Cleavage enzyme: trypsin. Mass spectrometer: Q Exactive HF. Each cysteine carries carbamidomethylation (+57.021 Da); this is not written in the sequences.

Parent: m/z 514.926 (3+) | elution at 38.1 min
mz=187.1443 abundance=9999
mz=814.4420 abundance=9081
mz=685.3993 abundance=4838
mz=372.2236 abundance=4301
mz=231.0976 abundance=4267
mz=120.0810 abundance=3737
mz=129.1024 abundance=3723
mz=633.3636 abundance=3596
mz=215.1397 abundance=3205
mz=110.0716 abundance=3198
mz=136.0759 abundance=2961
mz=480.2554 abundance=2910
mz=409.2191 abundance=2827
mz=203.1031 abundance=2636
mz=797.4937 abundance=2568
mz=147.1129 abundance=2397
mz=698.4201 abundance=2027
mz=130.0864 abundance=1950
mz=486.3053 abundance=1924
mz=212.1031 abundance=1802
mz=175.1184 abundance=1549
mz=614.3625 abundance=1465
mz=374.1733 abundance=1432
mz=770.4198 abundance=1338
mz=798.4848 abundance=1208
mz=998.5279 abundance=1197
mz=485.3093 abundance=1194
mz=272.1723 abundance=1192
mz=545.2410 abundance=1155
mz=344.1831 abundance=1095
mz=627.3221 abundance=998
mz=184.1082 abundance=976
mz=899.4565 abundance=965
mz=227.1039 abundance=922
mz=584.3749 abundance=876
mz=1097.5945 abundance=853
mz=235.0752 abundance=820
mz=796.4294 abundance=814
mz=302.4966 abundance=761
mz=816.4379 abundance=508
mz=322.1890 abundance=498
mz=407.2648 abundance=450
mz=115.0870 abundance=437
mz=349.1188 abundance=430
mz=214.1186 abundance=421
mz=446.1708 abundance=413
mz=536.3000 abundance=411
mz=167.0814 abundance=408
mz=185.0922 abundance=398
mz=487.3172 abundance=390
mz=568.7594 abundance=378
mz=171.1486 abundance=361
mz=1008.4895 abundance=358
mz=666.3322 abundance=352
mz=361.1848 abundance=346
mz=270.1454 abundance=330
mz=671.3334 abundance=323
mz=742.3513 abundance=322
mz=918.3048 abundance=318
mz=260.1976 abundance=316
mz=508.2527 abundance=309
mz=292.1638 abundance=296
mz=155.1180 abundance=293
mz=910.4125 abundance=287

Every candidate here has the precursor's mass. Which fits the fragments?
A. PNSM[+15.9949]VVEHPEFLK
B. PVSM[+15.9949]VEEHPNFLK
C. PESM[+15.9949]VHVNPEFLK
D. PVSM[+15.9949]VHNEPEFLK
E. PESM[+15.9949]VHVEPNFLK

A, PNSM[+15.9949]VVEHPEFLK. b and y ions matched to peaks: 15 for A, 4 for B, 8 for C, 7 for D and 5 for E.

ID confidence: firm, 99%
Peak identities:
H immonium	110.0716
F immonium	120.0810
y1-H2O	129.1024
y1-NH3	130.0864
y1	147.1129
a2	184.1082
b2	212.1031
y2	260.1976
int NSM[+15.9949]	349.1188
int PEF	374.1733
y3	407.2648
b4	446.1708
y4	536.3000
b5	545.2410
b10^2	568.7594
y5	633.3636
y11^2	666.3322
y6	770.4198
y7	899.4565
b8	910.4125
y8	998.5279
y9	1097.5945